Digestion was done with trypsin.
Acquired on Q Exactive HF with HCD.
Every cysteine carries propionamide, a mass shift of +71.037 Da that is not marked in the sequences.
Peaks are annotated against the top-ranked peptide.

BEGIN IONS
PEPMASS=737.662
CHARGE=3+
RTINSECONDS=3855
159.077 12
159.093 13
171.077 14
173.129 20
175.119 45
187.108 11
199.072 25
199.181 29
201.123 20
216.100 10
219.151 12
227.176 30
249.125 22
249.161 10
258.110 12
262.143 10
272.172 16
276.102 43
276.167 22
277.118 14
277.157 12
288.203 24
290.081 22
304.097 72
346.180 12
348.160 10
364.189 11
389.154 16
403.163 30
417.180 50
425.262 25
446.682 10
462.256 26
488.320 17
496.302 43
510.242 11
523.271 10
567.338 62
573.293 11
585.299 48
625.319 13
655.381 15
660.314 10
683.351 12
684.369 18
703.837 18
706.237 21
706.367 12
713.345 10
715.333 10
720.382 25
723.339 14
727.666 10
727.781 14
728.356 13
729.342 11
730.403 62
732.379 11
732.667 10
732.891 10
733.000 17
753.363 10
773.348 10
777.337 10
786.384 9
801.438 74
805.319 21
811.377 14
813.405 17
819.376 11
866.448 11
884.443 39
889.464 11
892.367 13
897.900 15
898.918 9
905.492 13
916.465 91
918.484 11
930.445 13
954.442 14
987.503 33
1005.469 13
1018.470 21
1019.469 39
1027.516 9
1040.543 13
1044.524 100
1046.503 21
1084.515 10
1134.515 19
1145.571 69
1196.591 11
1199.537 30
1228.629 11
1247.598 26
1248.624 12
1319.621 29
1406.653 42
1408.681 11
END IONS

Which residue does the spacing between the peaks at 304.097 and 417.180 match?
The interval measures 113.083 and matches leucine or isoleucine (L/I), residue mass 113.084.

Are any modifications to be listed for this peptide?
No, none to report.

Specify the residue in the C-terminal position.
R = arginine.

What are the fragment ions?
y1 175.119, y2 288.203, y3 425.262, y4 496.302, y5 567.338, y6 730.403, y7 801.438, y8 916.465, y9 987.503, y10 1044.524, y11 1145.571, y11++ 573.293, y12 1319.621, y12++ 660.314, y13 1406.653, y14++ 753.363, y16++ 897.900, y17++ 954.442, b2 304.097, b3 417.180, b6 805.319, a2 276.102, internal TG 159.077, internal VS 187.108, internal ADA 258.110, internal CD 290.081, internal LCD 403.163

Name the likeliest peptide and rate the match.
{"CELCDVSCTGADAYAAHIR": "99%"}

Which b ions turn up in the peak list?
b2, b3 and b6.

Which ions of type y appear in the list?
y1, y2, y3, y4, y5, y6, y7, y8, y9, y10, y11, y12, y13, y14, y16 and y17.